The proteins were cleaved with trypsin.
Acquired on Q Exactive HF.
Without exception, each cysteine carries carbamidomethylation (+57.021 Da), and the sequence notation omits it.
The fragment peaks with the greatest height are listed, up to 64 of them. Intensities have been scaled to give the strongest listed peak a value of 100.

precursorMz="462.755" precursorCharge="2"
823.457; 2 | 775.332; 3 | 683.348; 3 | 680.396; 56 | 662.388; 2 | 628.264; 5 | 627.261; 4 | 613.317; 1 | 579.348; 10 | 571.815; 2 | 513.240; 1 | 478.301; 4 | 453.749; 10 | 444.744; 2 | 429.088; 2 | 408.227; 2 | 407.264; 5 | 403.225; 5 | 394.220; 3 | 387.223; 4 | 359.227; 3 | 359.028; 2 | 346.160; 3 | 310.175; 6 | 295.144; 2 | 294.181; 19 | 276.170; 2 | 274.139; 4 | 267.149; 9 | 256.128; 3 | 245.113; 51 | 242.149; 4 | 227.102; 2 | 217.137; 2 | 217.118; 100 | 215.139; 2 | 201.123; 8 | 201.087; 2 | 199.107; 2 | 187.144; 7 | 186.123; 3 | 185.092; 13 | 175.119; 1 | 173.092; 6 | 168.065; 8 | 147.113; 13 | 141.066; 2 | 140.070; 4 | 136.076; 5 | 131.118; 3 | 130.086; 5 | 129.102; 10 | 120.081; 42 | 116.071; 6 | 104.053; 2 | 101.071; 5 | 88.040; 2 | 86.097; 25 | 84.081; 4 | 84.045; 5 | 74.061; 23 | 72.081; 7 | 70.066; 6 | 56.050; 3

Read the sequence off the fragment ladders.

The neutral mass of the precursor (m/z 462.755, 2+) is 923.495 Da.

Starting from water plus a proton (19.018), the y series reads from the C-terminus:
y1 147.113: +128.095 = K
y2 294.181: +147.068 = F
y3 407.264: +113.083 = L/I
y4 478.301: +71.037 = A
y5 579.348: +101.047 = T
y6 680.396: +101.048 = T
y7 823.457: +143.061 = E(+14.02)
Remainder from the last y ion to MH+: 101.05 = T

The b series goes from the N-terminus, and its starting value is a proton (1.007):
b2 245.113: +244.106 = a gap consistent with F + P, or L/I + M, or M(+15.99) + P
b3 346.160: +101.047 = T

The peptide matched here is TE[+14.0157]TTAIFK; its mass is calculated as 923.496 Da. These steps cannot tell L from I.

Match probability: 90%
Marked peaks:
74.061 → a1
84.081 → imm(K-NH3)
86.097 → imm(L/I)
120.081 → imm(F)
129.102 → y1-H2O
130.086 → y1-NH3
147.113 → y1
173.092 → internal-TA
217.118 → a2
227.102 → b2-H2O
245.113 → b2
256.128 → internal-TTA-H2O
274.139 → internal-TTA
276.170 → y2-H2O
294.181 → y2
346.160 → b3
387.223 → internal-TTAI
403.225 → y7-H2O++
407.264 → y3
453.749 → precursor-H2O++
478.301 → y4
579.348 → y5
613.317 → b6-H2O
662.388 → y6-H2O
680.396 → y6
823.457 → y7